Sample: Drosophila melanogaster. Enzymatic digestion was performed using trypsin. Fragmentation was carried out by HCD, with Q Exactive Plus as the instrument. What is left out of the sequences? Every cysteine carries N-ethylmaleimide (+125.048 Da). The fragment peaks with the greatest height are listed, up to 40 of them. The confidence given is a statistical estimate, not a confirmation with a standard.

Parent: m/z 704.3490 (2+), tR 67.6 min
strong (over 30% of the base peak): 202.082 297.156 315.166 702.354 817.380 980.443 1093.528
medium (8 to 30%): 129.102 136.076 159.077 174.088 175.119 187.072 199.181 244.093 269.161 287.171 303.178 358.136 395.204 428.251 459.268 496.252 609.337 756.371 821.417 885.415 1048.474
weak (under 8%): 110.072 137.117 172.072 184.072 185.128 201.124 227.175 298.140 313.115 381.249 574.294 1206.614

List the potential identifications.
* NSIIYDGAN(+0.98)GVGAR	high

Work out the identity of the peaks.
b3 (315.166), y10 (980.443), y11 (1093.528), b3-18 (297.156), y9 (817.380), b2 (202.082), y8 (702.354), y5 (459.268), internal AN(+0.98) (187.072), internal AN(+0.98)-28 (159.077), b4 (428.251), a3 (287.171), y1 (175.119), Y immonium (136.076), a2 (174.088), internal II-28 (199.181), y3 (303.178), internal DGA (244.093), b2-18 (184.072), y12 (1206.614), y6 (574.294), internal II (227.175), internal SI (201.124), b3-17 (298.140)